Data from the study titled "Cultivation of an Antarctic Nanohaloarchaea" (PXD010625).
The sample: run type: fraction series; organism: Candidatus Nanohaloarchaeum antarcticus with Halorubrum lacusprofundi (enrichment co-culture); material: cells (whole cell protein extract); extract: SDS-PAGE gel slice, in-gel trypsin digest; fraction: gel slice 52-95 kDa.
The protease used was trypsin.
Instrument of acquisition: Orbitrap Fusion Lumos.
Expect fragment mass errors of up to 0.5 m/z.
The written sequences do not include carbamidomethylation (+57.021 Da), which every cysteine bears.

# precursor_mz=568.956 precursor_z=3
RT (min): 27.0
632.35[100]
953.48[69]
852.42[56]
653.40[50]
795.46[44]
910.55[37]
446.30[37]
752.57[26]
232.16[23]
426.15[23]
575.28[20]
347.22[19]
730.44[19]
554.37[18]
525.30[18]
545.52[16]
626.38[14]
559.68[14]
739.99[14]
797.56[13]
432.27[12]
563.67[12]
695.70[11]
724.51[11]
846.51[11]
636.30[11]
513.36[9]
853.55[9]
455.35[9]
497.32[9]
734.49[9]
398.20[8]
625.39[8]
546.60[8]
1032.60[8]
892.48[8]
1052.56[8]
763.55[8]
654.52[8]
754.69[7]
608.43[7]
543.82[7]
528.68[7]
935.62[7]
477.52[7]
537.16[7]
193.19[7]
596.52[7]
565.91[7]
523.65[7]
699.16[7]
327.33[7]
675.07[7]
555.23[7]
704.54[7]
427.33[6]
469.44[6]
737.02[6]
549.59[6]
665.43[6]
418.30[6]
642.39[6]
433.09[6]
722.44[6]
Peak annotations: 632.35 -> y(6), 953.48 -> y(9), 852.42 -> y(8), 653.40 -> b(7), 795.46 -> y(7), 910.55 -> b(10), 446.30 -> y(4), 752.57 -> b(8), 232.16 -> y(2), 575.28 -> y(5), 347.22 -> y(3), 730.44 -> y(15)-H2O 2+, 554.37 -> b(6), 636.30 -> b(7)-NH3, 497.32 -> b(5), 734.49 -> b(8)-H2O, 398.20 -> y(7) 2+, 625.39 -> a(7), 1052.56 -> y(10), 654.52 -> b(7) iso1, 477.52 -> y(9) 2+, 565.91 -> b(12) 2+, 327.33 -> b(7) 2+, 555.23 -> b(6) iso1
Peptide call: KVPGDGVVTGYGEVN(deam)GR
Conf.: 98%
Calculated monoisotopic mass: 1703.8479 Da
Explained intensity: 63%
Precursor neutral mass: 1703.846 Da